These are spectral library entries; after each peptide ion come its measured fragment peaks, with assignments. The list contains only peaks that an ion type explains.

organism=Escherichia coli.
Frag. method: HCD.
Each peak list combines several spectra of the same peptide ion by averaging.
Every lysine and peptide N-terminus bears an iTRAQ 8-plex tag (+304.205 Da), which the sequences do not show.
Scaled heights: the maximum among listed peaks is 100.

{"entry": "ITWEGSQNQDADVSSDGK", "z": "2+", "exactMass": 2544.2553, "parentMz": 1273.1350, "mzs": [305.2110, 390.3012, 418.2962, 451.3175, 491.3505, 501.3344, 508.3399, 519.3450, 623.3698, 677.4273, 687.4164, 705.4258, 710.4008, 797.4330, 806.4761, 834.4688, 891.4918, 896.5035, 950.5253, 978.5244, 1011.5314, 1082.5686, 1106.5817, 1197.5992, 1220.6317, 1264.6301, 1348.6914, 1439.6979, 1463.7191, 1649.7828, 1711.8065, 1748.8591, 1749.8350, 1840.8524, 2037.9475], "intensities": [36, 19, 100, 15, 4, 19, 75, 31, 10, 11, 8, 14, 13, 29, 6, 29, 9, 19, 4, 7, 8, 17, 7, 7, 8, 7, 5, 6, 10, 10, 7, 4, 4, 4, 4], "ann": ["cleaved tag", "a1", "b1", "y1", "a2", "b2-H2O", "y2", "b2", "y3", "a3", "b3-H2O", "b3", "y4", "y5", "a4", "b4", "b5", "y6", "a6", "b6", "y7", "y8", "b7", "y9", "b8", "parent-NH3 2+", "b9", "y11", "b10", "b12", "y14", "b13", "b13 isotope", "y15", "b16"]}
Confidence in the match: 99%

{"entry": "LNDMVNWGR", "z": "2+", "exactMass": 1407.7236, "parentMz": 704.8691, "mzs": [104.0540, 158.0934, 159.0932, 175.1206, 215.1163, 232.1424, 305.2114, 361.1213, 390.3021, 401.1971, 418.2251, 418.2986, 515.2421, 532.2679, 532.3439, 631.3372, 647.3704, 696.3704, 762.3785, 778.4114, 974.4190, 991.4476], "intensities": [17, 27, 69, 100, 9, 21, 32, 10, 13, 16, 18, 53, 17, 21, 15, 18, 48, 13, 80, 21, 12, 56], "ann": ["immonium M", "y1-NH3", "immonium W", "y1", "y2-NH3", "y2", "cleaved tag", "int(NDM)", "a1", "y3-NH3", "y3", "b1", "y4-NH3", "y4", "b2", "y5", "b3", "parent-NH3 2+", "y6", "b4", "y8-NH3", "y8"]}
Confidence in the match: 99%